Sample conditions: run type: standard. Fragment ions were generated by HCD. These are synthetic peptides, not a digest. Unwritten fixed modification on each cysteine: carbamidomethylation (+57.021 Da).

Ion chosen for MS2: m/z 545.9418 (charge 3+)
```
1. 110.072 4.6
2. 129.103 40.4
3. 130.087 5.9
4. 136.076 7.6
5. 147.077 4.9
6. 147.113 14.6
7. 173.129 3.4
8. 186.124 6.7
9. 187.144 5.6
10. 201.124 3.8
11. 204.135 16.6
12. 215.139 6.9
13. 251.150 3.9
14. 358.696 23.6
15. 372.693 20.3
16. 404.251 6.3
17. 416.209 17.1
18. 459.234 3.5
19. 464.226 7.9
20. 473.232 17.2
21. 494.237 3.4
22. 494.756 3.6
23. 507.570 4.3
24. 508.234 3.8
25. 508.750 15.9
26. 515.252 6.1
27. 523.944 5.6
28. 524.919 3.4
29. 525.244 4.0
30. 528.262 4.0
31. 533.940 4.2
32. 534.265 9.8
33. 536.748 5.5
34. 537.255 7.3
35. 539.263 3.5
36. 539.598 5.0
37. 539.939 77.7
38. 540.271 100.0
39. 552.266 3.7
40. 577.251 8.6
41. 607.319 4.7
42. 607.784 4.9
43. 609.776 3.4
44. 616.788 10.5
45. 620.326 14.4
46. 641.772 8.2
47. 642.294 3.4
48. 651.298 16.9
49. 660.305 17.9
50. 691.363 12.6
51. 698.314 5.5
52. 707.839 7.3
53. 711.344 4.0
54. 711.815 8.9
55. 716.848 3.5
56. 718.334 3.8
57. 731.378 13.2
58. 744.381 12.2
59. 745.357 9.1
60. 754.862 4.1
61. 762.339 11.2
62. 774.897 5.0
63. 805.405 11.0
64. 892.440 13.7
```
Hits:
- SSYRLHSNASESLGK - firm, 99%
Matched intensity: 77%
Measured neutral mass: 1634.804 Da
Order taken from the database: Y3-R4
Peak annotations: precursor-NH3^3 = 540.27, precursor-H2O^3 = 539.94, y1-H2O = 129.10, b6^2 = 372.69, b12^2 = 660.31, b8^2 = 473.23, b7^2 = 416.21, b12-H2O^2 = 651.30, y2 = 204.14, b9^2 = 508.75, y1 = 147.11, y6 = 620.33, y9 = 892.44, y13^2 = 731.38, y7 = 691.36, b6 = 744.38, y8 = 805.41, b11^2 = 616.79, b14^2 = 745.36, b8-H2O^2 = 464.23, imm(Y) = 136.08, b13-H2O^2 = 707.84, y2-H2O = 186.12, y4 = 404.25, y10^2 = 515.25, y1-NH3 = 130.09, y14^2 = 774.90, a2 = 147.08, b11-H2O^2 = 607.78, b5 = 607.32, imm(H) = 110.07, LH internal = 251.15, SL internal = 201.12, b10^2 = 552.27, b13^2 = 716.85, SL-CO internal = 173.13, b4 = 494.24